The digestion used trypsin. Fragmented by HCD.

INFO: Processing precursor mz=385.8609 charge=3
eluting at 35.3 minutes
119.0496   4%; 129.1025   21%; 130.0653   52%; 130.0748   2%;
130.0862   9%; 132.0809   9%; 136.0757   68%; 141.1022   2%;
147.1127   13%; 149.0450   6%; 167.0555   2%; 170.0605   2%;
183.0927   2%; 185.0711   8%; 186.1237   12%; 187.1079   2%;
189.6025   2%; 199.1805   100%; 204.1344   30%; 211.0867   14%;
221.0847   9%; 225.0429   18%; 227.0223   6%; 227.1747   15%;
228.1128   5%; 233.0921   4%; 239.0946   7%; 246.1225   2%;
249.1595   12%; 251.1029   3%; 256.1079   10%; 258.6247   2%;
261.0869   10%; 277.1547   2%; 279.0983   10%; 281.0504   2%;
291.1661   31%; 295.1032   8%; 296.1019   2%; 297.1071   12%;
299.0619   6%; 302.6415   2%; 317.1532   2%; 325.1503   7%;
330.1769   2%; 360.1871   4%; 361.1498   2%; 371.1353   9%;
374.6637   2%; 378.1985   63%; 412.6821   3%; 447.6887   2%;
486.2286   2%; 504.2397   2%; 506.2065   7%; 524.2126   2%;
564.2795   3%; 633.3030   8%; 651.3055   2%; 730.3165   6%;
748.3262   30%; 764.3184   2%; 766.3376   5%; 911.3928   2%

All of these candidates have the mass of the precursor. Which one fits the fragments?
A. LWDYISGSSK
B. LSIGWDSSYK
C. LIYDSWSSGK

(C)

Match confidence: 99%
Explained peaks:
129.1025: y1-H2O
130.0862: y1-NH3
136.0757: imm Y
147.1127: y1
186.1237: y2-H2O
187.1079: y2-NH3
189.6025: y4^2+
199.1805: a2
204.1344: y2
227.1747: b2
249.1595: int IY-CO
251.1029: int YD-CO
277.1547: int IY
279.0983: int YD
291.1661: y3
317.1532: y6-H2O^2+
360.1871: y4-H2O
361.1498: int SWS
374.6637: y7-H2O^2+
378.1985: y4
564.2795: y5
633.3030: y6-H2O
651.3055: y6
748.3262: y7-H2O
766.3376: y7
911.3928: y8-H2O